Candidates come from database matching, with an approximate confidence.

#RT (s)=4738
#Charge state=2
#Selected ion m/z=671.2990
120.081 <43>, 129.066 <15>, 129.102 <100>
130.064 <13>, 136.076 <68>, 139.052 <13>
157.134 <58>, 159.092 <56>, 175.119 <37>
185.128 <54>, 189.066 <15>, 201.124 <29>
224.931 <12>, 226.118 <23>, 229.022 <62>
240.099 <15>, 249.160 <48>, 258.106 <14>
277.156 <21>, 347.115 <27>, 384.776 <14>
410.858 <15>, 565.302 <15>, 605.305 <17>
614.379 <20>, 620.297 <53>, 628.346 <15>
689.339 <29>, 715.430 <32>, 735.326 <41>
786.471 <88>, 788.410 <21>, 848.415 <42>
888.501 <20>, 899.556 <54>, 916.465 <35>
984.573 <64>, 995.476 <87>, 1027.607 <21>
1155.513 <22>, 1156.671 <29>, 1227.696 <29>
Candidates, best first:
1) WC[Carbamidomethyl]FLDATSADR, very high, 99%
Molecular formula: C58H84N16O19S
Theoretical neutral mass: 1340.5819 Da
Precursor error: +1.1 ppm
Explained intensity: 27%
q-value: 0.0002
Source protein: Diacylglycerol kinase iota (DGKI, O75912)
Species: Homo sapiens
Neutral mass: 1340.583 Da
Fragment assignments:
- 175.12: y1 +R
- 620.30: y6
- 735.33: y7 +D
- 848.42: y8 +L
- 995.48: y9 +F
- 1155.51: y10 +C[Carbamidomethyl]
- 347.12: b2 +WC[Carbamidomethyl]
- 120.08: immonium F
- 159.09: immonium W

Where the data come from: The sample originates from Homo sapiens. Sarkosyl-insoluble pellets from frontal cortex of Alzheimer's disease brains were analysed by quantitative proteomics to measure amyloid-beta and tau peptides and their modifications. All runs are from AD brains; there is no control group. Sample details: material: frontal cortex; clinical group: Alzheimer's disease. Protease: trypsin. Instrument = Orbitrap Eclipse; fragmentation = HCD.